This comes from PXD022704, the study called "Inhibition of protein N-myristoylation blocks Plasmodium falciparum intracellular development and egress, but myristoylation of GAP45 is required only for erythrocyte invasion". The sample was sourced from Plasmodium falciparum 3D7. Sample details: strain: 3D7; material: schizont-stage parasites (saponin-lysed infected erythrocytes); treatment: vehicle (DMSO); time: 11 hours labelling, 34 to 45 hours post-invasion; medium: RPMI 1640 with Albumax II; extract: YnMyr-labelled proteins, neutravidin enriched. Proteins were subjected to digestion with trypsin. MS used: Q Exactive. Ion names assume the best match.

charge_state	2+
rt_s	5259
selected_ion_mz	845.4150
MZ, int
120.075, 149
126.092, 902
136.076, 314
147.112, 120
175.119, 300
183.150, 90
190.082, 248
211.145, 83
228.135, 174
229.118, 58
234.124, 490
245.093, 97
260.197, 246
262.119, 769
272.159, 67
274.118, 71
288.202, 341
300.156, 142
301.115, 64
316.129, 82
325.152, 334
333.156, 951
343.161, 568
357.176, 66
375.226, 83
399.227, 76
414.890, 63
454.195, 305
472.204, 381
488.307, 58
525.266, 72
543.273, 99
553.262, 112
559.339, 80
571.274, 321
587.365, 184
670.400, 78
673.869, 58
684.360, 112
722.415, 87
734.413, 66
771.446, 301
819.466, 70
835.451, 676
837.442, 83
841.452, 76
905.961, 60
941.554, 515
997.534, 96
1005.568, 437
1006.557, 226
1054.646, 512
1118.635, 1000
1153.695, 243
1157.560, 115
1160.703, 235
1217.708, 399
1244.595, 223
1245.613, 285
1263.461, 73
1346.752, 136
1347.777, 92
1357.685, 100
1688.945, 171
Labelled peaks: 333.156: b3 | 262.119: b2 | 234.124: a2 | 136.076: imm. Y | 260.197: y2 | 1244.595: y10 | 300.156: int(ALD) | 147.112: y1 | 1157.560: y9 | 1357.685: y11 | 245.093: b2-NH3 | 997.534: y8 | 722.415: y6 | 375.226: y3 | 316.129: b3-NH3 | 559.339: y5 | 272.159: int(ALS) | 488.307: y4
Best hit: NFALSC[Carbamidomethyl]FQYALDLK (confidence 99%)
Formula: C78H116N18O22S
Calculated monoisotopic mass: 1688.8232 Da
Bonds covered: 11 of 13
From protein: Isocitrate dehydrogenase [NADP] (PF3D7_1345700, Q8I6T2)
Position in protein: 219-232
Precursor neutral mass: 1688.815 Da
Order not shown by the fragments: N1-F2, F7-Q8